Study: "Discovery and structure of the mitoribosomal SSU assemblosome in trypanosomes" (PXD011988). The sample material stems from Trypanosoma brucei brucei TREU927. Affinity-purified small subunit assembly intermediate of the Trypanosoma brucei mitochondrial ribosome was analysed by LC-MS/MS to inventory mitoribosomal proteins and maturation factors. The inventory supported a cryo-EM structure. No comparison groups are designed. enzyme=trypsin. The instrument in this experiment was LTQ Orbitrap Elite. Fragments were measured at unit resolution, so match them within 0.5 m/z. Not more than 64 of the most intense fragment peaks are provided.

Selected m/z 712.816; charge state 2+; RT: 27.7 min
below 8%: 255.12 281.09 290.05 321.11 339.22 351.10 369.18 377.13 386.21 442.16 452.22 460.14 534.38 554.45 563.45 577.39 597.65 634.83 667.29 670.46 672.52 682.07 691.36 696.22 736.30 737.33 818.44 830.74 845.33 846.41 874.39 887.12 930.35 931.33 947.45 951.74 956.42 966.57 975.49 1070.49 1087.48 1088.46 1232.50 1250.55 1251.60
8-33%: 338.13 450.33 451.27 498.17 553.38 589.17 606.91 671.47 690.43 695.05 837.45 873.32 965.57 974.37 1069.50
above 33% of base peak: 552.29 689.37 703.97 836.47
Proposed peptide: [Gln->pyro-Glu]-QTSC[Carbamidomethyl]EFHTIYR - high, 99%
Mods: cyclisation to pyroglutamate on the N-terminus and carbamidomethylation on C4 | Chemical formula: C62H89N17O20S | Calculated monoisotopic mass: 1423.6190 Da | Protein match: LysM domain-containing protein (Tb05.45E22.300, Q57Z45) | Residues: 426-436 | Measured neutral mass: 1423.617 Da | Order taken from the database: Q1-T2
Interpreted peaks:
321.11,y2-NH3
338.13,y2
442.16,b4-H2O
451.27,y3
452.22,y3 M+1
460.14,b4
534.38,y4-H2O
552.29,y4
553.38,y4 M+1
563.45,y8++
589.17,b5
606.91,y9++
689.37,y5
690.43,y5 M+1
703.97,p-H2O++
736.30,b6
737.33,b6 M+1
818.44,y6-H2O
836.47,y6
837.45,y6 M+1
845.33,a7
873.32,b7
874.39,b7 M+1
947.45,y7-H2O
956.42,b8-H2O
965.57,y7
966.57,y7 M+1
974.37,b8
975.49,b8 M+1
1069.50,b9-H2O
1087.48,b9
1088.46,b9 M+1
1232.50,b10-H2O
1250.55,b10
1251.60,b10 M+1